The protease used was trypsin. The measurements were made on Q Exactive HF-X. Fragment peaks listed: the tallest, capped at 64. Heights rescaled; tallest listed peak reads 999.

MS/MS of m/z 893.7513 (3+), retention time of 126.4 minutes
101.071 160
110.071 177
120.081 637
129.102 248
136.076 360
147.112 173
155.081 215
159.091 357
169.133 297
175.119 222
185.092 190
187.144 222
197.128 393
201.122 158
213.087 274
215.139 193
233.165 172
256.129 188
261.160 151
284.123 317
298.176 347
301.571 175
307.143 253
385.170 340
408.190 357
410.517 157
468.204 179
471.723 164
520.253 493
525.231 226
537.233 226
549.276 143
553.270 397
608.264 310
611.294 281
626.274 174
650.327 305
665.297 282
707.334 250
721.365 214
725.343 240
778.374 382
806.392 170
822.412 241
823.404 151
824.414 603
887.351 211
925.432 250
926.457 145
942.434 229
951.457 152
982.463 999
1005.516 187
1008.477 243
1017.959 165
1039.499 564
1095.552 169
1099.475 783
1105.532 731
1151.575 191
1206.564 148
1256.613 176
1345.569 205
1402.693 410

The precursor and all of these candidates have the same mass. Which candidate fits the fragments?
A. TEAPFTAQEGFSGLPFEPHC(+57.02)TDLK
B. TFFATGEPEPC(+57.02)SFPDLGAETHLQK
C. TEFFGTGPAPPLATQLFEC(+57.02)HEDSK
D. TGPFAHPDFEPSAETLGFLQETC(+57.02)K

The answer is TGPFAHPDFEPSAETLGFLQETC(+57.02)K, option D. b and y ions matched: 2 for A, 1 for B, 2 for C and 12 for D.

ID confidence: 99%
Fragment assignments:
- 147.11: y1
- 307.14: y2
- 408.19: y3
- 537.23: y4
- 665.30: y5
- 778.37: y6
- 925.43: y7
- 982.46: y8
- 1095.55: y9
- 256.13: b3
- 611.29: b6
- 1099.48: b10
- 129.10: y1-H2O
- 942.43: b18-H2O++
- 385.17: EPSA internal
- 101.07: imm Q
- 110.07: imm H
- 120.08: imm F